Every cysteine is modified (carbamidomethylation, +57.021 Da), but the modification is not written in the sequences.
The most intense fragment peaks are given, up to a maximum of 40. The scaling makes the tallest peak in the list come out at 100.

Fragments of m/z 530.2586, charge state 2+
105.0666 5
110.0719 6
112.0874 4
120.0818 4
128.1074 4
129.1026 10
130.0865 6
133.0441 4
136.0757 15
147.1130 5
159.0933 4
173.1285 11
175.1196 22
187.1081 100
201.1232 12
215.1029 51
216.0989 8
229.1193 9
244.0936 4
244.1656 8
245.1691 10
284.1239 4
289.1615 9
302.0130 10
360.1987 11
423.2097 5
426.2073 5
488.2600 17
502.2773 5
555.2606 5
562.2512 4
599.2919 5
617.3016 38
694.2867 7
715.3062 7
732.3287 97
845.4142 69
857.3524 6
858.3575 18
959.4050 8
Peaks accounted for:
187.1081 → a(2)
732.3287 → y(6)
845.4142 → y(7)
215.1029 → b(2)
617.3016 → y(5)
175.1196 → y(1)
488.2600 → y(4)
201.1232 → ID-CO internal
360.1987 → y(3)
229.1193 → ID internal
715.3062 → y(6)-NH3
423.2097 → y(7)^2
599.2919 → y(5)-H2O
112.0874 → immonium R-NH3
Leading candidate: DVIDEQGQR - 99%
Monoisotopic mass: 1058.4993 Da | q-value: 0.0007

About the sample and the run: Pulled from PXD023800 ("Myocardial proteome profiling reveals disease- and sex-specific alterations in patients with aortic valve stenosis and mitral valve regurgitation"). The analysed material came from Homo sapiens. Experimental condition: run type: pooled QC; method: Q Exactive HF-X, label-free data-dependent acquisition, unfractionated. The peptides come from proteins digested with trypsin. Fragmentation = HCD.